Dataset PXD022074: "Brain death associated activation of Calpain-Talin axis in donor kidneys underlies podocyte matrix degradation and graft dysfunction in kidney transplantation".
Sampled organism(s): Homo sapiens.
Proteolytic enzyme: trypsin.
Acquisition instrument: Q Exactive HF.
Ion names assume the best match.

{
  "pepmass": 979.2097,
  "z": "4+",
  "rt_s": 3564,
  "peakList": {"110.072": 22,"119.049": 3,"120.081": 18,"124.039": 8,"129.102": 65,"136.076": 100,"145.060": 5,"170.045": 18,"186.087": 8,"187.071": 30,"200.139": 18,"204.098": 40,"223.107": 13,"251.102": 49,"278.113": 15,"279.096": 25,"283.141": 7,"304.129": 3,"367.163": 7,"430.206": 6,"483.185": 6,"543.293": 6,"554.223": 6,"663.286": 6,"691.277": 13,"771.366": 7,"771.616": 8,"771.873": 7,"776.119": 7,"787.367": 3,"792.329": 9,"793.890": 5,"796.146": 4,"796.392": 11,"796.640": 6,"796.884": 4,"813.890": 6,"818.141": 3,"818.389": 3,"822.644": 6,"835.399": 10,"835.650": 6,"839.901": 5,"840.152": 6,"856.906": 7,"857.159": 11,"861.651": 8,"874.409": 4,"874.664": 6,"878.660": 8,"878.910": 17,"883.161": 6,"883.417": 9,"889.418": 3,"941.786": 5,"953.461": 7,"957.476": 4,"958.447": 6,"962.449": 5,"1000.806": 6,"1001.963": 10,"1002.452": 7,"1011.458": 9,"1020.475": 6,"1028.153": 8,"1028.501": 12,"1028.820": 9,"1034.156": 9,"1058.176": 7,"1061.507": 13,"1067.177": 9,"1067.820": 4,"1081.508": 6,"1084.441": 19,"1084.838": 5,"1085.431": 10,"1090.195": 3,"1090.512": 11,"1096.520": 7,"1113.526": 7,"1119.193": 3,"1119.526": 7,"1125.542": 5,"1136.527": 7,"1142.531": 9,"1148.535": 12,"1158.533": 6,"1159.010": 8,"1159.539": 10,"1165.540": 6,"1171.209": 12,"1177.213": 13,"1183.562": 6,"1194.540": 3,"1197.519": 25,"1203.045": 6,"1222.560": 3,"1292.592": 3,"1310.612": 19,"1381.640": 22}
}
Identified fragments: y2 (204.098), y3 (367.163), y23 2+ (1203.045), b2 (279.096), b4 (483.185), b5 (554.223), b6 (691.277), b7 (792.329), b9 (1084.441), b10 (1197.519), b11 (1310.612), b12 (1381.640), b25 3+ (962.449), b28 3+ (1034.156), b29 3+ (1067.177), y2-H2O (186.087), y2-NH3 (187.071), y23-NH3 2+ (1194.540), b11-H2O (1292.592), a2 (251.102), a6 (663.286), AK internal (200.139), YN internal (278.113), PGQ internal (283.141), PGQF internal (430.206), PGQFI internal (543.293), imm H (110.072), imm F (120.081), imm Y (136.076)
Candidate sequences:
* DYFGAHTYELLAKPGQFIHTNWTGHGGTVSSSSYNA: 0.90
Chemical formula: C177H249N47O55; Error: -0.9 ppm; Intensity explained: 47%; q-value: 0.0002; Neutral mass: 3912.810 Da